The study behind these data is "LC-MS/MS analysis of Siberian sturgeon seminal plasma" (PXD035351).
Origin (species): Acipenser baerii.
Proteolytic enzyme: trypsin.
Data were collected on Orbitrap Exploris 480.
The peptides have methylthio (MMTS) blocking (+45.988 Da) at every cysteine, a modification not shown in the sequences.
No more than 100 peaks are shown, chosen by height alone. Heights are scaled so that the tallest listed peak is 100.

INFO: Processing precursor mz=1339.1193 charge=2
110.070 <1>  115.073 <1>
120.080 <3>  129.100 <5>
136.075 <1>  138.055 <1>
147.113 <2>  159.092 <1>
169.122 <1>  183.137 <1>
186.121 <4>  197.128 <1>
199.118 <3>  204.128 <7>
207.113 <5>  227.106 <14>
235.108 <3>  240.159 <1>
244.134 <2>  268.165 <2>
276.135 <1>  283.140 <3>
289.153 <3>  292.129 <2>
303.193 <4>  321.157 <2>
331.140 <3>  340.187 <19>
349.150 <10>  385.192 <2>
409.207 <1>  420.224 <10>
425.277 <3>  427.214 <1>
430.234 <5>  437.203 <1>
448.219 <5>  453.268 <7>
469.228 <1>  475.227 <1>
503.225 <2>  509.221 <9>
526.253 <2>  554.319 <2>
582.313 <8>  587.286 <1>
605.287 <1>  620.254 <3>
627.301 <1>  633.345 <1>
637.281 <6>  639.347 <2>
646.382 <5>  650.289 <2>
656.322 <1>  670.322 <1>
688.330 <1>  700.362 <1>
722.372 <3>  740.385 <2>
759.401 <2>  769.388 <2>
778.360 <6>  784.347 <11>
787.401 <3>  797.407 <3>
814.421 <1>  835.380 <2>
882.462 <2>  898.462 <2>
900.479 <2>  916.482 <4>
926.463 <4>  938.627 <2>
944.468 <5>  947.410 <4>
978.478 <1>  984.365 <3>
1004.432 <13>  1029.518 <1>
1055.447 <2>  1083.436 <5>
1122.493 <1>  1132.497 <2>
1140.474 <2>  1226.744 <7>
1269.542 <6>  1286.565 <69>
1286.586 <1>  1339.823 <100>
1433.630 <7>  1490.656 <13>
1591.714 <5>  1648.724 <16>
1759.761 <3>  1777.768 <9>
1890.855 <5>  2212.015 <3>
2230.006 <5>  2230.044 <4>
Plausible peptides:
- SFGGVPELLEGTGFPGQGYFQGCVGK: 0.99
Mods: only the fixed ones | Elemental formula: C121H177N29O36S2 | Explained intensity: 53% | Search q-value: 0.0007 | Source protein: Sex hormone-binding globulin (EOD39_19403, A0A444UYB6) | Measured neutral mass: 2676.224 Da | Specificity: one end was not made by the enzyme | Order taken from the database: S1-F2, P6-L8, P15-G16, G22-G25
Annotated peaks: 147.11 y1, 509.22 y5, 637.28 y6, 784.35 y7, 947.41 y8, 1004.43 y9, 1132.50 y10, 1286.57 y12, 1433.63 y13, 1490.66 y14, 1591.71 y15, 1648.72 y16, 1777.77 y17, 1890.86 y18, 2230.04 y21, 235.11 b2, 292.13 b3, 349.15 b4, 448.22 b5, 787.40 b8, 900.48 b9, 1029.52 b10, 620.25 y6-17, 1269.54 y12-17, 1759.76 y17-18, 2212.02 y21-18, 331.14 b4-18, 769.39 b8-18, 207.11 a2, 321.16 a4, 420.22 a5, 759.40 a8, 197.13 int. VP, 276.14 int. FQ, 283.14 int. PGQ, 340.19 int. PEL, 453.27 int. PELL, 503.23 int. PGQGY, 582.31 int. PELLE, 650.29 int. PGQGYF, 120.08 imm F, 136.08 imm Y